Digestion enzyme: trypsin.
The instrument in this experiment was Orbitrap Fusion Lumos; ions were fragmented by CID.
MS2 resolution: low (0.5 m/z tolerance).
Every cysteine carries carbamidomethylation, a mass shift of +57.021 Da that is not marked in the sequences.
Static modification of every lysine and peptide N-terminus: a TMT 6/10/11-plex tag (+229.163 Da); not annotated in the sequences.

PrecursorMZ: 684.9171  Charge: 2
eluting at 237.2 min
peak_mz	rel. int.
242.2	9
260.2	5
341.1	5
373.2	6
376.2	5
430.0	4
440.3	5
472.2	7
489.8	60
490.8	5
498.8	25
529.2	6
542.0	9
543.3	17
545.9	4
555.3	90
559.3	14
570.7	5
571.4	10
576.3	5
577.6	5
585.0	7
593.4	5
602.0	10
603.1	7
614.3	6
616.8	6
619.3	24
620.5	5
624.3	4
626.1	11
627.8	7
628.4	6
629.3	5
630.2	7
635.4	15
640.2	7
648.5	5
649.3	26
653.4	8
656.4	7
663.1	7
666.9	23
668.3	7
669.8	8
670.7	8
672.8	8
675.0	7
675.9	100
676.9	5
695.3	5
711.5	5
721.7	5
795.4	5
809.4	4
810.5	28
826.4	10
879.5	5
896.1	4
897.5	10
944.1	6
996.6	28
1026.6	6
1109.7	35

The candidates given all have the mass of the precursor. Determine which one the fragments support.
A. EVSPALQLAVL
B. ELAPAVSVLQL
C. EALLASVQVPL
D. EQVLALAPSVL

It's B: ELAPAVSVLQL.

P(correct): 0.98
What each peak is:
  675.9 prec-H2O^2
  1109.7 b9
  996.6 b8
  810.5 b6
  543.3 b3
  559.3 y5
  826.4 y8
  897.5 y9 or b7
  242.2 y2-H2O
  373.2 y3
  260.2 y2
  809.4 y8-NH3